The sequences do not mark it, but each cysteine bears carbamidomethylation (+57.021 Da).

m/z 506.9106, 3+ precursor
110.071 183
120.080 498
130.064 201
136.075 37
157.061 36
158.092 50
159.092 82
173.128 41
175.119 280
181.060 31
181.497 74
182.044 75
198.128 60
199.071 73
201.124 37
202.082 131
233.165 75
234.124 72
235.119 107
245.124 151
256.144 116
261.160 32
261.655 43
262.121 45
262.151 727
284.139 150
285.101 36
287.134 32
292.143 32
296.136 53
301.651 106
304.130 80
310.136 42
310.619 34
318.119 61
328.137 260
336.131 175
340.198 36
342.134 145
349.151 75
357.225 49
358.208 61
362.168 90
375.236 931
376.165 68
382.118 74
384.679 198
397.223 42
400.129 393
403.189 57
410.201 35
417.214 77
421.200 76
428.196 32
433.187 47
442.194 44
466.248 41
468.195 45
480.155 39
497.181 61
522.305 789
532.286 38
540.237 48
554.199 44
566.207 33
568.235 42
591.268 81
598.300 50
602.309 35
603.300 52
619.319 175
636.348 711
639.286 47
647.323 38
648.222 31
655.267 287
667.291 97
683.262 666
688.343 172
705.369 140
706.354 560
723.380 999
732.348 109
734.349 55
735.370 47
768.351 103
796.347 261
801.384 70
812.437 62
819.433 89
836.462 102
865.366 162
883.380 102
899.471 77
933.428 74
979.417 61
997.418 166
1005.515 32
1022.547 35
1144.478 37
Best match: DM(ox)HPWLSNFLSR (very high, 99%)
Theoretical neutral mass: 1517.7085 Da | Precursor error: +0.9 ppm | Matched intensity: 79% | Backbone bonds with an ion: 9 of 11 | Protein match: Rhoptry protein ROP14 (ROP14, A0A125YXB1) | Position in protein: 709-720 | Taxon: Toxoplasma gondii | Residues the ladder does not order: D1-H3
Marked peaks: 175.119: y1, 262.151: y2, 375.236: y3, 522.305: y4, 261.655: y4^2+, 636.348: y5, 723.380: y6, 836.462: y7, 1022.547: y8, 400.129: b3, 497.181: b4, 683.262: b5, 342.134: b5^2+, 796.347: b6, 883.380: b7, 442.194: b7^2+, 997.418: b8, 1144.478: b9, 158.092: y1-NH3, 245.124: y2-NH3, 357.225: y3-H2O, 358.208: y3-NH3, 619.319: y5-NH3, 705.369: y6-H2O, 706.354: y6-NH3, 819.433: y7-NH3, 1005.515: y8-NH3, 199.071: b2-CH4SO, 336.131: b3-CH4SO, 382.118: b3-H2O, 732.348: b6-CH4SO, 865.366: b7-H2O, 433.187: b7-H2O^2+, 933.428: b8-CH4SO, 979.417: b8-H2O, 655.267: a5, 768.351: a6, 173.128: int(LS-CO), 201.124: int(LS), 202.082: int(SN), 233.165: int(FL-CO), 234.124: int(NF-CO), 235.119: int(HP), 256.144: int(PW-CO), 261.160: int(FL), 262.121: int(NF), 284.139: int(PW), 285.101: int(M(ox)H), 349.151: int(SNF), 397.223: int(PWL), 421.200: int(HPW), 568.235: int(M(ox)HPW), 598.300: int(PWLSN), 110.071: Imm-H, 120.080: Imm-F, 159.092: Imm-W

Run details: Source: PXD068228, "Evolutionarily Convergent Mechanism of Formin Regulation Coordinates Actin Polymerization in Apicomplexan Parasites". The sample derives from Toxoplasma gondii ME49. Sample conditions: strain: ME49; extract: in-gel tryptic digest. Enzyme: trypsin. Note that the instrument was Orbitrap Eclipse.